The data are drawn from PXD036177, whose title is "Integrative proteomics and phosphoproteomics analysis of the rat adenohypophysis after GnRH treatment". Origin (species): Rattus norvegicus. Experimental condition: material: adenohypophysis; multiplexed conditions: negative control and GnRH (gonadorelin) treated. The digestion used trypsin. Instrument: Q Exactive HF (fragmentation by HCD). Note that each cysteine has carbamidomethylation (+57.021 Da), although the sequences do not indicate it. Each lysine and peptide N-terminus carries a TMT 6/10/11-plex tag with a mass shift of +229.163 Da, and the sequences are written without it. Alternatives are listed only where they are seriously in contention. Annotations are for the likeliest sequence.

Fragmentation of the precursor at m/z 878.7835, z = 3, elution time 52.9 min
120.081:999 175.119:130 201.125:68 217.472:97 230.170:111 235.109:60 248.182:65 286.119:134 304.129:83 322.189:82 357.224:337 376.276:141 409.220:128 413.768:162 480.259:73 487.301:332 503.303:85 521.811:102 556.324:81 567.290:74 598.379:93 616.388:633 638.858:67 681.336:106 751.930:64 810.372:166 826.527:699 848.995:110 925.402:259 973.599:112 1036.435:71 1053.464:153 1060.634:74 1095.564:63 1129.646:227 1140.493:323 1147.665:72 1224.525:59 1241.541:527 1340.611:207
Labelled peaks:
imm F: 120.081
y1: 175.119
int. SL: 201.125
cleaved tag: 230.170
int. FS: 235.109
y2: 322.189
y3: 409.220
y4: 480.259
b3: 503.303
y5: 567.290
b4-H2O: 598.379
b4: 616.388
y6: 681.336
y7: 810.372
b6: 826.527
y8: 925.402
b7: 973.599
y9-NH3: 1036.435
y9: 1053.464
b8: 1060.634
b9-H2O: 1129.646
y10: 1140.493
b9: 1147.665
y11-NH3: 1224.525
y11: 1241.541
y12: 1340.611
Call: SVSLPIFSSFVTSQDENSASFR
Estimated probability: 99%
Modified residues: only the fixed ones; Elemental formula: C114[13C]4H181N28[15N]O39; Calculated mass: 2633.3176 Da; Explained intensity: 75%; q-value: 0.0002; Observed mass: 2633.329 Da